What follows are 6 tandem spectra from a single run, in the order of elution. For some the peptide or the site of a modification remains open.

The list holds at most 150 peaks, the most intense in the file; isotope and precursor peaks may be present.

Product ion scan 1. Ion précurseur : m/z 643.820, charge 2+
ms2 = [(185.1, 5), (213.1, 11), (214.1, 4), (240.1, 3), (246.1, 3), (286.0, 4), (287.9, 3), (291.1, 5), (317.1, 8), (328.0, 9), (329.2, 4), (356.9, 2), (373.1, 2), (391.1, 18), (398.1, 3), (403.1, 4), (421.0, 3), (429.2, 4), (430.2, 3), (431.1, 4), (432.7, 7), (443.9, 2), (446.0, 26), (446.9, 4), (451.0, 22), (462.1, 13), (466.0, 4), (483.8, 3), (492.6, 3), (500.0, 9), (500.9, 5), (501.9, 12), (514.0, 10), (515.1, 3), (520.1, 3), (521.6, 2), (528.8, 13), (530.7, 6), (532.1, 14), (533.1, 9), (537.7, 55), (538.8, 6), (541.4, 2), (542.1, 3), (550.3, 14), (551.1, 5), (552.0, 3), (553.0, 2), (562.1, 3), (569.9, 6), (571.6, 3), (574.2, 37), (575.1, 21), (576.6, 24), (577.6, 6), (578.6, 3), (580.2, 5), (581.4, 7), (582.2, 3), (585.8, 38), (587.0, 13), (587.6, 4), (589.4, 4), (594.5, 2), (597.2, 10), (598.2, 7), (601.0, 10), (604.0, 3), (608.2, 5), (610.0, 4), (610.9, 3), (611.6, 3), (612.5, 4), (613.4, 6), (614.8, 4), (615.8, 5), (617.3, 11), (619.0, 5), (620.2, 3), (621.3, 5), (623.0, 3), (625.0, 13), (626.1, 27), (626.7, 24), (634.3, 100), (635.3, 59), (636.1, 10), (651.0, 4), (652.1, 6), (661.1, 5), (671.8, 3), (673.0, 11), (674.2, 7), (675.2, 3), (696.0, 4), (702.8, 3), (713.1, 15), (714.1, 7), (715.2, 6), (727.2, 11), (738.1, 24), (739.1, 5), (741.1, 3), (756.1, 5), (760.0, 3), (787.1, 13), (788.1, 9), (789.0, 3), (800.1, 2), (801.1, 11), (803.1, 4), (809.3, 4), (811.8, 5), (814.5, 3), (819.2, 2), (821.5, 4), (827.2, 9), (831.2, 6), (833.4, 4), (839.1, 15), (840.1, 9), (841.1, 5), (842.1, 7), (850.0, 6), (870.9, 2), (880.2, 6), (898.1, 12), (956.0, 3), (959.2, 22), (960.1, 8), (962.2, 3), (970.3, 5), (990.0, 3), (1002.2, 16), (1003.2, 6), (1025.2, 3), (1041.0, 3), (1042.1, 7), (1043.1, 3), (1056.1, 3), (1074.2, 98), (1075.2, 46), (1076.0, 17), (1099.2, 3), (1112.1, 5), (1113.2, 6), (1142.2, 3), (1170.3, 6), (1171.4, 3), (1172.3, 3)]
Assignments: y(3) +AAR at 317.1, y(4) +E at 446.0, y(5) +Q at 574.2, y(6) +V at 673.0, y(7) +N at 787.1, y(9) +GD at 959.2, y(10) +N[Deamidated] at 1074.2, y(10)²⁺ at 537.7, b(2) +IV at 213.1, b(3) +N[Deamidated] at 328.0, b(5) +GD at 500.0, b(7) +NV at 713.1, b(9) +QE at 970.3, b(6)-NH3 at 597.2, y(4) iso1 at 446.9, b(7) iso1 at 714.1, y(9) iso1 at 960.1, y(10) iso1 at 1075.2
Rank 1: IVN[Deamidated]GDNVQEAAR
Estimated confidence: 0.99

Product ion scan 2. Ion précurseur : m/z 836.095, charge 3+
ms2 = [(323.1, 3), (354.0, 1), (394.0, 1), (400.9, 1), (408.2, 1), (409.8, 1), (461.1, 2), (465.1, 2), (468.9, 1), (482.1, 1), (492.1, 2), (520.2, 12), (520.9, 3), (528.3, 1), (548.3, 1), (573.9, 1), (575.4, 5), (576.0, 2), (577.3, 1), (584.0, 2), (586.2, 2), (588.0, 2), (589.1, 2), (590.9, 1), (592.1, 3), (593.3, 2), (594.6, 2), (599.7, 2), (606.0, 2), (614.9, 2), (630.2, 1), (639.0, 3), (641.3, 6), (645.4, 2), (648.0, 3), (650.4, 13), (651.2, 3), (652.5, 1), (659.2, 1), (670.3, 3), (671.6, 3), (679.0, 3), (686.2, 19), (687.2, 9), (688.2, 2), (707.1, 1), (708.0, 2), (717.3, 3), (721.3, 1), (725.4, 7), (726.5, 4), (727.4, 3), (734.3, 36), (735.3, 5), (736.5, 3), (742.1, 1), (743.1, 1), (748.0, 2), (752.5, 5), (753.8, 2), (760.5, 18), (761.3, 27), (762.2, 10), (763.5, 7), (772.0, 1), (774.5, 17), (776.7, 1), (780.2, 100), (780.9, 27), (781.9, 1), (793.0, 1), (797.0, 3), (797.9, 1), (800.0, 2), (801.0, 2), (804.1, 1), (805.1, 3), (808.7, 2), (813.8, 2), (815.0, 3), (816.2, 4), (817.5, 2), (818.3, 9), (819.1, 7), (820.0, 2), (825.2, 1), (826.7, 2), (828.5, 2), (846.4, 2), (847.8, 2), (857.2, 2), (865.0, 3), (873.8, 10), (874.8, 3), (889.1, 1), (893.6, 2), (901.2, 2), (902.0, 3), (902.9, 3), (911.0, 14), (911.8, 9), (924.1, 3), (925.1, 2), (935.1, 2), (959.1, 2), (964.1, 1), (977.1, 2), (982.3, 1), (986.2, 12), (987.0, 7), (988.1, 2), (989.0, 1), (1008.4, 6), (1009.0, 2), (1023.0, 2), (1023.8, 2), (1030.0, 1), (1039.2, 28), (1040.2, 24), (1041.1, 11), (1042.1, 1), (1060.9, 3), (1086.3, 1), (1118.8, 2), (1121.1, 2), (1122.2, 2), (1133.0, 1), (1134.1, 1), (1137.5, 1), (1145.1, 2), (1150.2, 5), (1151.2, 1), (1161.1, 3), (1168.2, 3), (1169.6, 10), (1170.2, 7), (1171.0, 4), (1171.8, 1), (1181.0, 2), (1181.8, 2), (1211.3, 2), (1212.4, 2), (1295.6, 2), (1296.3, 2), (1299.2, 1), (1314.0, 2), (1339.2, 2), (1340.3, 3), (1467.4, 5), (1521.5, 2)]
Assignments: y(5) at 461.1, y(6) +Q at 589.1, y(7) +P at 686.2, y(10) +PQQ at 1039.2, y(10)²⁺ at 520.2, y(14)²⁺ at 761.3, y(16)²⁺ +PE at 873.8, y(19)²⁺ +PAT at 1008.4, y(21)²⁺ +PK at 1121.1, y(22)²⁺ +P at 1169.6, y(22)³⁺ at 780.2, b(10) at 986.2, b(13)²⁺ +PQQ at 670.3, b(14)²⁺ +Q at 734.3, b(17)²⁺ +PQQ at 911.0, b(7)-H2O at 641.3, y(7) iso1 at 687.2, b(10) iso1 at 987.0
Rank 1: PAPPKPATPEPQQQPQQPQGGEAK
Estimated confidence: 0.99

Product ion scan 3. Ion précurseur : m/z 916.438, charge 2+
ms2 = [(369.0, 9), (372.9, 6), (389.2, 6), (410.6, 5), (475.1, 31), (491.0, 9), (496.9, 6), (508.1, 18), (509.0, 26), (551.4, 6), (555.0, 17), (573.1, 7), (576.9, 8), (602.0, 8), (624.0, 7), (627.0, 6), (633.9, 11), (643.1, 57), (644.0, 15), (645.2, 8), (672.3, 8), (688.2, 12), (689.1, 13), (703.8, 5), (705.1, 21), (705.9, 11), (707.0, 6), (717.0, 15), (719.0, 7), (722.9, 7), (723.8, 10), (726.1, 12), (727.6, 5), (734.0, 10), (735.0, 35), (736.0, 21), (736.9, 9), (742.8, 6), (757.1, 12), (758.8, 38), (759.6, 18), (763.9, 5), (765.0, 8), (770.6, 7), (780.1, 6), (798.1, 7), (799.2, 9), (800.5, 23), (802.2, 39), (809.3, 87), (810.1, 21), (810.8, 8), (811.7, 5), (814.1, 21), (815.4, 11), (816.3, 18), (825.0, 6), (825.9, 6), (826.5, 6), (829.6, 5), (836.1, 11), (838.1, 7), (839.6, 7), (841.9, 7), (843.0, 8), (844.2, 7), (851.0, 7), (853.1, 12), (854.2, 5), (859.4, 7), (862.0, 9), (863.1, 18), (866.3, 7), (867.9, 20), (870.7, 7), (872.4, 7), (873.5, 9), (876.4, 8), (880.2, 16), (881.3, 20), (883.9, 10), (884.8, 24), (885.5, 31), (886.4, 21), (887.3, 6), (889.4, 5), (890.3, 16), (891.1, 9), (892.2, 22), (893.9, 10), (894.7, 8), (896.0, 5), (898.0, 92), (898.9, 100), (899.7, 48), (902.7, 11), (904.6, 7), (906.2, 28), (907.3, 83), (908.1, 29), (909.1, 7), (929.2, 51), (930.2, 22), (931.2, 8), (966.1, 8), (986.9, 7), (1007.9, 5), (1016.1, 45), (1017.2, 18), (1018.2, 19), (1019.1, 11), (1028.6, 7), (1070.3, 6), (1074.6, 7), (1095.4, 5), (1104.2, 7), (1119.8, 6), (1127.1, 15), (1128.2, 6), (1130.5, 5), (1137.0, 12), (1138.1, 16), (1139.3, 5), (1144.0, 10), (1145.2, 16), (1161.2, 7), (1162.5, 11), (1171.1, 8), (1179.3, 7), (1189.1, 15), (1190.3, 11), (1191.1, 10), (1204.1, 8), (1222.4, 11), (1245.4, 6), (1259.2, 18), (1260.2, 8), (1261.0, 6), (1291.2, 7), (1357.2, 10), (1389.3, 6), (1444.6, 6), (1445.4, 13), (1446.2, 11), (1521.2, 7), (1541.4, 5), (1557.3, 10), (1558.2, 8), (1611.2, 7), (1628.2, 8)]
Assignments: y(5) at 475.1, y(7) +PA at 643.1, y(8) +N at 757.1, y(9) +G at 814.1, y(10) +N[Deamidated] at 929.2, y(11) +S at 1016.1, y(13) +DQ at 1259.2, y(15) +GE at 1445.4, y(16)²⁺ +A at 758.8, y(17)²⁺ +T at 809.3, b(6) at 573.1, b(7) +D at 688.2, b(8) +Q at 816.3, b(10) +SN[Deamidated] at 1018.2, b(12) +GN at 1189.1, b(14) +PA at 1357.2, b(16) +SL at 1557.3, b(4)-H2O at 369.0, b(6)-H2O at 555.0, b(8)-H2O at 798.1, b(8)-NH3 at 799.2, b(12)-H2O at 1171.1, p-H2O²⁺ at 907.3, y(7) iso1 at 644.0, y(10) iso1 at 930.2, y(11) iso1 at 1017.2, b(10) iso1 at 1019.1, b(12) iso1 at 1190.3, y(13) iso1 at 1260.2, b(16) iso1 at 1558.2
Rank 1: TLTAGEDQSN[Deamidated]GNPASLAGK
Estimated confidence: 0.95

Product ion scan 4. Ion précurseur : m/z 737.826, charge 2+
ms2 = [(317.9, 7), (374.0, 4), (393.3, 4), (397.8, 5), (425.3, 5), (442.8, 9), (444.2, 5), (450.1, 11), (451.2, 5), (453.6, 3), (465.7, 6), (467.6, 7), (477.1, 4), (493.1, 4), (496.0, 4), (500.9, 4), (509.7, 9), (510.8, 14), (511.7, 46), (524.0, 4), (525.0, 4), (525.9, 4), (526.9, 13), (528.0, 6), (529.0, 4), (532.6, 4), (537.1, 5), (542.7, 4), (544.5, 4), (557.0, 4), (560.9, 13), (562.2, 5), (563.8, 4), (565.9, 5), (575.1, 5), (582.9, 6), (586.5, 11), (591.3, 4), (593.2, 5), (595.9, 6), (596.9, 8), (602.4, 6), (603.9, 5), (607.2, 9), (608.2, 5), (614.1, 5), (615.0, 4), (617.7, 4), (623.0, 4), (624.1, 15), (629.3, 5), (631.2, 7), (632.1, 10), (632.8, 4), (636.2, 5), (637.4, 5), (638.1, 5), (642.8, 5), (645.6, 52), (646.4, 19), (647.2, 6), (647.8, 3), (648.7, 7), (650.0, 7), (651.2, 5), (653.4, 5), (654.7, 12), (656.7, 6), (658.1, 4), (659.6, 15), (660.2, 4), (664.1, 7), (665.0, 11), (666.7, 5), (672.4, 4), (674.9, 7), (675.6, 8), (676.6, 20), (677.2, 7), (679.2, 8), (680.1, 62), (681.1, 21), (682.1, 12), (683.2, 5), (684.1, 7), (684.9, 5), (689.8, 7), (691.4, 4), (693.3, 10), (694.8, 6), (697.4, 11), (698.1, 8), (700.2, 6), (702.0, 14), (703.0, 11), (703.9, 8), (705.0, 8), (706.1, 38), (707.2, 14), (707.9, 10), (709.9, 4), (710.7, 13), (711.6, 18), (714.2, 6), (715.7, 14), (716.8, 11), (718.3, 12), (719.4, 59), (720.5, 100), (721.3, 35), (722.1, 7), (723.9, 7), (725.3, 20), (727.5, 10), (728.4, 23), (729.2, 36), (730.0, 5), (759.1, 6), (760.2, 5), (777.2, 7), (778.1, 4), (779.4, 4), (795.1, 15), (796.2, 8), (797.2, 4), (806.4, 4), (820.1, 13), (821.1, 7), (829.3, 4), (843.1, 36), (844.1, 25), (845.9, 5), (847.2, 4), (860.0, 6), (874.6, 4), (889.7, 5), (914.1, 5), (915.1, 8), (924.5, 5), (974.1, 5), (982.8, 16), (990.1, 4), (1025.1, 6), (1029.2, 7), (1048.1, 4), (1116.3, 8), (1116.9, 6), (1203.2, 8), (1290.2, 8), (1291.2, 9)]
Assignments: y(3) +QFR at 450.1, y(5) +N[Deamidated]D at 680.1, y(6) +Y at 843.1, y(8) +DA at 1029.2, y(9) +S at 1116.3, y(10) +S at 1203.2, y(11) +S at 1290.2, y(11)²⁺ at 645.6, b(6) at 560.9, b(7) +A at 632.1, b(8) +Y at 795.1, b(10) +N[Deamidated]D at 1025.1, b(7)-H2O at 614.1, b(8)-H2O at 777.2, y(5) iso1 at 681.1, b(8)-H2O iso1 at 778.1, b(8) iso1 at 796.2, y(6) iso1 at 844.1
Rank 1: AISSSDAYN[Deamidated]DQFR
Estimated confidence: 0.65
Next best: AISSSDAYNDQ[Deamidated]FR, 0.30
The site of the modification is ambiguous.

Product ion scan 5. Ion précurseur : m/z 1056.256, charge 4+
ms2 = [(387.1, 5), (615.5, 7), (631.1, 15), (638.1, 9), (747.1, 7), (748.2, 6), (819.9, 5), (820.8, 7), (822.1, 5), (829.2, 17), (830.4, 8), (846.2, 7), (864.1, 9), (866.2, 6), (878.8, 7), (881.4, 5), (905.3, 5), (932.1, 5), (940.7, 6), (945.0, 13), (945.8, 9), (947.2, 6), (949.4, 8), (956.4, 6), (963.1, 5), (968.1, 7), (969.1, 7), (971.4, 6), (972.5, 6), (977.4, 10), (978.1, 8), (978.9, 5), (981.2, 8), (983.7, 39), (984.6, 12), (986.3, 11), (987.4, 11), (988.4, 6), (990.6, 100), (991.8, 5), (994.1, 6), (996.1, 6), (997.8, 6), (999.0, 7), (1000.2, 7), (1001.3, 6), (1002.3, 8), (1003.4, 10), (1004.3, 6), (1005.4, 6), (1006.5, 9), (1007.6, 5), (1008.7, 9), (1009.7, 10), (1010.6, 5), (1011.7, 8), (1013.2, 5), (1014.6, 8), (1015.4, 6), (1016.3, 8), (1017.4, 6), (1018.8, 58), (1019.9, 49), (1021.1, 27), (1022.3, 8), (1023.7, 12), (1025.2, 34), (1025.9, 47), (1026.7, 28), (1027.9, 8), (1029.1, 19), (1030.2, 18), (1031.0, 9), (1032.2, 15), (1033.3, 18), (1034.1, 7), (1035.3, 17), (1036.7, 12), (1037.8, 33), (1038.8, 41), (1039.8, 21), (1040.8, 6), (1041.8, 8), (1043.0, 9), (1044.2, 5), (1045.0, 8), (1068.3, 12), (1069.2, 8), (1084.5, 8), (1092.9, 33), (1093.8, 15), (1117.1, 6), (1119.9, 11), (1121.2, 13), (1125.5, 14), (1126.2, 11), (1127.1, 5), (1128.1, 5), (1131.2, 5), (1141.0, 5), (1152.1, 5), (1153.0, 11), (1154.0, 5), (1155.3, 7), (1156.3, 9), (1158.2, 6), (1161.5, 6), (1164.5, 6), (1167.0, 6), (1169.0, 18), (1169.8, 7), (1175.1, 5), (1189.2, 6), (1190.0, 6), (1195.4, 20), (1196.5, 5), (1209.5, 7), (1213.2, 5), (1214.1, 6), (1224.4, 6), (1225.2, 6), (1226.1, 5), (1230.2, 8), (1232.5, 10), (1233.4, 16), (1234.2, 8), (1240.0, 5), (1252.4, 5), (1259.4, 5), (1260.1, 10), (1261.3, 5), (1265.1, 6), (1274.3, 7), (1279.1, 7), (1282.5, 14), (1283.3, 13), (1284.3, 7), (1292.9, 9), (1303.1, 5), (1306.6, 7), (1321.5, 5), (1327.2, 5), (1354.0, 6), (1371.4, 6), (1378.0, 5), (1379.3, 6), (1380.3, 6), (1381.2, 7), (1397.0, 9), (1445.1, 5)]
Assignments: y(19)²⁺ at 1125.5, y(20)²⁺ +S at 1169.0, y(21)²⁺ +Q at 1233.4, y(22)²⁺ +V at 1282.5, y(32)³⁺ at 1195.4, b(5) at 638.1, b(20)²⁺ at 1092.9
Rank 1: MTFEEPEPGVTIVNLVQSNVPEEDRYGNETVVENTER picked at isotope +1
Estimated confidence: 0.70

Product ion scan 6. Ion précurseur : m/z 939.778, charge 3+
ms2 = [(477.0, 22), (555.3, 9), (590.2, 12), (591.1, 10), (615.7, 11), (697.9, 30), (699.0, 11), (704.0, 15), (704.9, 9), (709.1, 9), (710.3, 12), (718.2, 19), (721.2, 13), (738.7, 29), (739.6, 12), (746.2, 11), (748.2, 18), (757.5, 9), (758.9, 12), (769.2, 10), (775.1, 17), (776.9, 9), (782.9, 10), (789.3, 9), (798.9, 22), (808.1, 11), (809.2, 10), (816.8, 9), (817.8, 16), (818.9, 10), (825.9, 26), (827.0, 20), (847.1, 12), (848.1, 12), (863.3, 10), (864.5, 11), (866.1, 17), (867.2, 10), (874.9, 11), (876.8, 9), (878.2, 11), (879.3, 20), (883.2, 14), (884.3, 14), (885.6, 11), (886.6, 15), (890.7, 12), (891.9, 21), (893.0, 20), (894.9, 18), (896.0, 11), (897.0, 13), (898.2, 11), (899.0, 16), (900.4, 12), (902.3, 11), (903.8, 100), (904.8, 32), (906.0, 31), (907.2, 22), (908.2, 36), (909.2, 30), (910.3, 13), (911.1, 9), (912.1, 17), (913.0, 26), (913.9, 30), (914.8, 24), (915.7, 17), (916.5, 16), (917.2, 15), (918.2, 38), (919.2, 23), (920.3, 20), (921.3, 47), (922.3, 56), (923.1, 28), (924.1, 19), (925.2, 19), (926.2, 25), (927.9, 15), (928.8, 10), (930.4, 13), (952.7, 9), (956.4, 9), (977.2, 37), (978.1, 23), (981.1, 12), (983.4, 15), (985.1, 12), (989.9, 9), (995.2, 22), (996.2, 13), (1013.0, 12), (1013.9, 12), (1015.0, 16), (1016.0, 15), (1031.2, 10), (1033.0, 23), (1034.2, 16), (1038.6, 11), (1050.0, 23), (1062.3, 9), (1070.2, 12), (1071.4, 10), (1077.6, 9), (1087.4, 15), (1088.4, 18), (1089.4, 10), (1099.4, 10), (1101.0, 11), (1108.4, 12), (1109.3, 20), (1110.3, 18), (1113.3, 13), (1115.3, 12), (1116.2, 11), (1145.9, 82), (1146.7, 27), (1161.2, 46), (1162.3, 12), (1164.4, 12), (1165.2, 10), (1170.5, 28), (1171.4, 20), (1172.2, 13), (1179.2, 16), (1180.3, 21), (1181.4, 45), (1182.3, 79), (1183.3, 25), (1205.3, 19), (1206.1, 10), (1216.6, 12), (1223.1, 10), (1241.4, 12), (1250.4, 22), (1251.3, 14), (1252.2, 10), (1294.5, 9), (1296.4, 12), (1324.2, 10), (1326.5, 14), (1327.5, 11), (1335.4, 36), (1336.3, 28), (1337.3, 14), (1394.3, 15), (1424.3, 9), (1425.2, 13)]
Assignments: y(5) at 590.2, b(7) at 721.2, b(18)²⁺ at 921.3, b(20)²⁺ +EE at 1050.0, b(22)²⁺ +QI at 1170.5, b(25)²⁺ +C[Carbamidomethyl]GL at 1335.4
Rank 1: SGFDEGKDLIVSVMSAM[Oxidation]GEEQIC[Carbamidomethyl]GLK picked at isotope +1
Estimated confidence: 0.85
Next best: SGFDEGKDLIVSVM[Oxidation]SAMGEEQIC[Carbamidomethyl]GLK picked at isotope +1, 0.15
The site of the modification is ambiguous.

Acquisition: Digestion of the proteins employed trypsin. The experiment used CID for fragmentation. The fragment scans are low resolution (about ±0.5 m/z).